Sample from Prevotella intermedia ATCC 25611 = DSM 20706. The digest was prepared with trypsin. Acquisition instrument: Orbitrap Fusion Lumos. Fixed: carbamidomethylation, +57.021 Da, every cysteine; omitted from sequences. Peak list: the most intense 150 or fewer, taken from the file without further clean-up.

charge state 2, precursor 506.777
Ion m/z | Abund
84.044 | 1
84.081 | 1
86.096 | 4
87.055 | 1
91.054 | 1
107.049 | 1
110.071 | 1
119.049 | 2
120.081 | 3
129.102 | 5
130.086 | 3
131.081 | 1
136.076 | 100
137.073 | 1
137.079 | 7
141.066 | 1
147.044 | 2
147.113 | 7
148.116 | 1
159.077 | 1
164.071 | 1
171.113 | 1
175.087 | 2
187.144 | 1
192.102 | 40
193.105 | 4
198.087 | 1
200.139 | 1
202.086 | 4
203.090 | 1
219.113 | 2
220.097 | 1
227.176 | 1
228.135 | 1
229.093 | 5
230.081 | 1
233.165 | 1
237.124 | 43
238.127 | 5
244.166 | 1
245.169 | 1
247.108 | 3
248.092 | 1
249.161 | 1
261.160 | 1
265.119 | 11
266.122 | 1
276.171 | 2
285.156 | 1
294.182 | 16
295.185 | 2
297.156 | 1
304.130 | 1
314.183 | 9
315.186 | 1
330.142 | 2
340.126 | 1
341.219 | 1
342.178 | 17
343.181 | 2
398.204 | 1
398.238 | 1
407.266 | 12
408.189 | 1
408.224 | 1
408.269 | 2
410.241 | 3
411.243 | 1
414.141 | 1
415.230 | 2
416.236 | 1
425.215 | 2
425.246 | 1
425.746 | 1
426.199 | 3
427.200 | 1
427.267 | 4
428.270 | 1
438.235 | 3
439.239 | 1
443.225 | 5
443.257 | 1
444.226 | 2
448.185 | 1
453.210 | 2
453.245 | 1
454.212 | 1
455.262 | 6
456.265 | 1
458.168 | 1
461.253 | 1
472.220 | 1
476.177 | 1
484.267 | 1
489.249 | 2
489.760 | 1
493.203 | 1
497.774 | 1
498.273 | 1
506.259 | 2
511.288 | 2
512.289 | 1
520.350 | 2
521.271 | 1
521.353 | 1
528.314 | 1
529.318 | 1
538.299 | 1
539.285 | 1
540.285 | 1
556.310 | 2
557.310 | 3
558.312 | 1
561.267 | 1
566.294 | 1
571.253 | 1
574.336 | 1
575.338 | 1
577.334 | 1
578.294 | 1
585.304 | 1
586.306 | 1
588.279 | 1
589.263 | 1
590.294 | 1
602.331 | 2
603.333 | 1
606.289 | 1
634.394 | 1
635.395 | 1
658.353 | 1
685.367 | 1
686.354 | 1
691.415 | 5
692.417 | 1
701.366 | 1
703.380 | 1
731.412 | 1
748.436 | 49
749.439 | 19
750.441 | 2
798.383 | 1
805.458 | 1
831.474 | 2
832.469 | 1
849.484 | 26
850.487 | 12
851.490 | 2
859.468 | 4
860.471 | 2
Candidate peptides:
* YTGGNIIFK [99%]
Mods: none; Chemical formula: C48H73N11O13; Calculated mass: 1011.5389 Da; Residues whose order the peaks leave open: none
Assigned peaks:
Imm-K-NH3 84.08
Imm-L/I 86.10
Imm-N 87.06
Imm-F 120.08
y1-H2O 129.10
y1-NH3 130.09
internal-TG-CO 131.08
Imm-Y 136.08
Imm-Y iso1 137.08
internal-TG-H2O 141.07
y1 147.11
y1 iso1 148.12
internal-TG 159.08
internal-NI-CO 200.14
internal-II 227.18
internal-NI 228.14
internal-GGN 229.09
internal-IF-CO 233.17
a2 237.12
a2 iso1 238.13
b2-H2O 247.11
internal-IF 261.16
b2 265.12
b2 iso1 266.12
y2-H2O 276.17
internal-GNI 285.16
y2 294.18
y2 iso1 295.19
b3-H2O 304.13
internal-TGGN 330.14
internal-NII 341.22
internal-GGNI 342.18
internal-GGNI iso1 343.18
internal-GNII 398.24
y3 407.27
y3 iso1 408.27
y8 2+ 425.25
y8 2+ iso1 425.75
b5-NH3 476.18
b5 493.20
p-H2O 2+ 497.77
p-H2O 2+ iso1 498.27
y4 520.35
y4 iso1 521.35
a6 578.29
b6-H2O 588.28
b6-NH3 589.26
b6 606.29
y5 634.39
y5 iso1 635.40
y6 691.42
y6 iso1 692.42
b7-H2O 701.37
y7-NH3 731.41
y7 748.44
y7 iso1 749.44
y7 iso2 750.44
y8-H2O 831.47
y8 849.48
y8 iso1 850.49
y8 iso2 851.49